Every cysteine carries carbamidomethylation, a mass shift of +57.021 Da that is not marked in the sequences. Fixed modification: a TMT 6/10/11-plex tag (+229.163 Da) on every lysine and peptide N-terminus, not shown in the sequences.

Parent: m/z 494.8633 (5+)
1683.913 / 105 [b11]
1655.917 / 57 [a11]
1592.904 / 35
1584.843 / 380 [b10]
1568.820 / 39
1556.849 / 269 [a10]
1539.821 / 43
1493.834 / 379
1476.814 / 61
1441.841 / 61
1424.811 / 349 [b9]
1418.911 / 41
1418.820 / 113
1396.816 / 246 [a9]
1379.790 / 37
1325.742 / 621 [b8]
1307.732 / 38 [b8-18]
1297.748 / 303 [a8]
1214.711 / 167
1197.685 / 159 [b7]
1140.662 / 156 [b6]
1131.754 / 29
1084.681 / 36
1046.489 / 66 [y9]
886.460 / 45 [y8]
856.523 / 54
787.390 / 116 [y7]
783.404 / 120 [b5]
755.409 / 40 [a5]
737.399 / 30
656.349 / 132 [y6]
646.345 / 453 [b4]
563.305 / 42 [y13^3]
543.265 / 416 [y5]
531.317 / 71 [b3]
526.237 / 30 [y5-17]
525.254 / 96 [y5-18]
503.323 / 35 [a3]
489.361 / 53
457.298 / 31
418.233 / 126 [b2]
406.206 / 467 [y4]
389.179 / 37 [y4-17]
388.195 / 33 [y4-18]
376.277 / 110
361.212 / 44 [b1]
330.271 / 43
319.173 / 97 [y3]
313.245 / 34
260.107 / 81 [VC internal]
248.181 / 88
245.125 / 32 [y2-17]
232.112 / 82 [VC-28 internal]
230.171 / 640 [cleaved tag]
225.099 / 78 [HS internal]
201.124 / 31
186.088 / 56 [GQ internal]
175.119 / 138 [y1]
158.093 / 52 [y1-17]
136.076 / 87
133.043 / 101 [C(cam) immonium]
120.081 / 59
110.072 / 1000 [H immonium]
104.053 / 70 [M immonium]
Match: MGIDHKGQVCVMIHSGSR
Posterior probability: 0.99
Alternative assignments: none found
Modifications: only the fixed ones
Chemical formula: C98[13C]8H178N30[15N]2O29S3
Share of listed intensity explained: 82%
Source protein: RNA-splicing ligase RtcB homolog (RTCB, Q9Y3I0)
Residues: 246-263
Organism: Homo sapiens
Precursor neutral mass: 2469.280 Da

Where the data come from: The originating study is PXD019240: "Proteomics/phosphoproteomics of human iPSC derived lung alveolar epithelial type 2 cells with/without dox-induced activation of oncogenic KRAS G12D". Sample origin: Homo sapiens. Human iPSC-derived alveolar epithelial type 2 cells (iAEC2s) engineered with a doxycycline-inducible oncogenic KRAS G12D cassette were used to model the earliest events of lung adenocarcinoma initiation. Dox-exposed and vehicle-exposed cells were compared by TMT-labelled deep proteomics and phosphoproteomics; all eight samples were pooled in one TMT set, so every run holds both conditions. Sample conditions: strain: iPSC line with NKX2-1 GFP and SFTPC tdTomato reporters; material: iPSC-derived alveolar epithelial type 2 cells; genotype: doxycycline-inducible KRAS G12D in AAVS1; extract: whole proteome; tmt mix: doxycycline vs vehicle. Digestion: trypsin. Acquisition instrument: Q Exactive HF-X. The peak lists were processed by MaxQuant, which moves fragments of known charge to their 1+ m/z.